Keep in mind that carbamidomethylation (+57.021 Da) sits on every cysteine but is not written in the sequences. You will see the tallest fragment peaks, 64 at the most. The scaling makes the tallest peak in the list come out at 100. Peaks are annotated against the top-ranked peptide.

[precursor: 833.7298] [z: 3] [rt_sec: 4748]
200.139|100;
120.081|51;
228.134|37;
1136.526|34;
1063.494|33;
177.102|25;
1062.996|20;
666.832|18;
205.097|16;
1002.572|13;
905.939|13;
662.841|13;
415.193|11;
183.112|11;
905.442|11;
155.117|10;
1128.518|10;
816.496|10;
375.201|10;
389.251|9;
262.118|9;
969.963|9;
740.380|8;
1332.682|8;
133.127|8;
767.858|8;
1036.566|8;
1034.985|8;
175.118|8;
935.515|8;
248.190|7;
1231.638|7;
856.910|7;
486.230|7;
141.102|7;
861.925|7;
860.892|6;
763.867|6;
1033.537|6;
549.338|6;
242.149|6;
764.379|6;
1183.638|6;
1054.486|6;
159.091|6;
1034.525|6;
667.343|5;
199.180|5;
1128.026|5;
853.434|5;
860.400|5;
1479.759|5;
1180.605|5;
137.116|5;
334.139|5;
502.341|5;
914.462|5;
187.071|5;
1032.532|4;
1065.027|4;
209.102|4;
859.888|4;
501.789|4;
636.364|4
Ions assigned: 120.081 immonium F, 159.091 immonium W, 175.118 y1, 177.102 internal FG-CO, 187.071 internal GE, 200.139 a2, 205.097 internal FG, 228.134 b2, 334.139 internal FGE, 375.201 b3, 389.251 y3, 415.193 b4-NH3, 501.789 y8 2+, 502.341 y4, 740.380 y12 2+, 816.496 y7, 861.925 y14 2+, 905.442 y15 2+, 905.939 y15 2+ isotope, 969.963 y16 2+, 1002.572 y8, 1054.486 y18-NH3 2+, 1062.996 y18 2+, 1063.494 y18 2+ isotope, 1128.026 y19-NH3 2+, 1128.518 y19-NH3 2+ isotope, 1136.526 y19 2+, 1231.638 y10, 1332.682 y11, 1479.759 y12
Call: NIFGEESNEFTNDWGEKITLR
Assignment confidence: 0.99
Lower-ranked matches: nothing close
Modified residues: none; Formula: C110H163N29O38; Precursor error: -1.5 ppm; Share of listed intensity explained: 68%; Species: Homo sapiens; Observed mass: 2498.168 Da

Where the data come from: Species of origin: Homo sapiens. Protein cleavage by trypsin. Fragment ions were generated by HCD.